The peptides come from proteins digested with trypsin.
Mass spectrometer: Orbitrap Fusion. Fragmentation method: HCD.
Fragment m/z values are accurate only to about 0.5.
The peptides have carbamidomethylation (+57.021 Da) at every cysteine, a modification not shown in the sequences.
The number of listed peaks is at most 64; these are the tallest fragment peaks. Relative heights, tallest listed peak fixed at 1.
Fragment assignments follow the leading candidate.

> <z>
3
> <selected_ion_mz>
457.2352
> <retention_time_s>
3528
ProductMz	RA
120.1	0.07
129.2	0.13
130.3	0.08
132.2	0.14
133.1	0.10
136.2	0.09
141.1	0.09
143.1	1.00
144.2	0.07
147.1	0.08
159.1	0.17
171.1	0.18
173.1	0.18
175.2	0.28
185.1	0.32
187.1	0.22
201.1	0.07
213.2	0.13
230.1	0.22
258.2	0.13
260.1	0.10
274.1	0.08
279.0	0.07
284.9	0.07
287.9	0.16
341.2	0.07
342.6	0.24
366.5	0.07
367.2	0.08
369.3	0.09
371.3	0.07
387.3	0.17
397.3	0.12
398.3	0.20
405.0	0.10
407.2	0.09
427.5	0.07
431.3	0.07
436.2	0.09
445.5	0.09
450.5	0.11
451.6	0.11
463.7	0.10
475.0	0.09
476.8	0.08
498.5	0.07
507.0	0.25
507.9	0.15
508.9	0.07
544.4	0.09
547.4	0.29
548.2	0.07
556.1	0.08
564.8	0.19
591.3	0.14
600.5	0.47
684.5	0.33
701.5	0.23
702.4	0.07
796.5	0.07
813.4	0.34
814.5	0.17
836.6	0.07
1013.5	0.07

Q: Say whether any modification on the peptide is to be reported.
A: No modification to report.

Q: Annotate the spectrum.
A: 175.2 y1+ +R; 387.3 y3+ +VL; 547.4 y4+ +C; 684.5 y5+ +H; 813.4 y6+ +E; 407.2 y6++; 463.7 y7++ +I; 1013.5 y8+ +S; 564.8 y9++ +D; 600.5 y10++ +A; 171.1 b2+ +GI; 369.3 y3-H2O+; 796.5 y6-NH3+; 498.5 y8-H2O++; 143.1 a2+; 548.2 y4+ isotope; 814.5 y6+ isotope

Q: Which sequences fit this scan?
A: GIADSIEHCVLR (prob. 0.99)

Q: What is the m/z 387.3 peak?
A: You are looking at y3+ at m/z 387.3, which corresponds to the last 3 residues (VLR), charge 1+.